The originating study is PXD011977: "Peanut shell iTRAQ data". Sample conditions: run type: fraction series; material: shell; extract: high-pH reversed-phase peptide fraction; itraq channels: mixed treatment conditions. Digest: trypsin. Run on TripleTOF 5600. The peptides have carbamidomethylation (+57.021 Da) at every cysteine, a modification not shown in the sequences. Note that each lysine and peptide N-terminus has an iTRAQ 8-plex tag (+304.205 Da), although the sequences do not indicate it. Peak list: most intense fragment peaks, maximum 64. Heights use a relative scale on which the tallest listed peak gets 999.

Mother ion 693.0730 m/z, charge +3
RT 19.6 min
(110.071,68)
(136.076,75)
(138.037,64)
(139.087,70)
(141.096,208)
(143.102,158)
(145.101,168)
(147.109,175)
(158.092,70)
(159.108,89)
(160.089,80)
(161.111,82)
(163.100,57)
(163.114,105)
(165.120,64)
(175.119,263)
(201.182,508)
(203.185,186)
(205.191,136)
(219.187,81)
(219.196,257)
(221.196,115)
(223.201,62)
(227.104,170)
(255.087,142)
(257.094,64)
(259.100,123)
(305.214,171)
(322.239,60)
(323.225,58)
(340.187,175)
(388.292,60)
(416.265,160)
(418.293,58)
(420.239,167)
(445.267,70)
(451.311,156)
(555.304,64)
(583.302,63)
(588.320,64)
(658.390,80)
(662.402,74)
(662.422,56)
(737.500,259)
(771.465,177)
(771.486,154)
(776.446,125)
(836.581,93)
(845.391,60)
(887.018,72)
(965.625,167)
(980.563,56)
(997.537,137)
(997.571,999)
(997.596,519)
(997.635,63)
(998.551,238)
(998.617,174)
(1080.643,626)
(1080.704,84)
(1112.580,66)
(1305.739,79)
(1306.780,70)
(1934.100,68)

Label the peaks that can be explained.
y1 +R (175.119), y3 +QI (416.265), y5 +LE (658.390), y6 +L (771.465), y8 +PE (997.571), y9 +D (1112.580), b1 +K (737.500), b2 +V (836.581), b3 +E (965.625), b4 +D (1080.643), y1-NH3 (158.092), int PEL (340.187), cleaved tag (305.214)

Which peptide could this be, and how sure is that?
* KVEDPELLEQIR (prob. 0.99)

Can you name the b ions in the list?
b1, b2, b3 and b4.

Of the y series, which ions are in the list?
y1, y3, y5, y6, y8 and y9.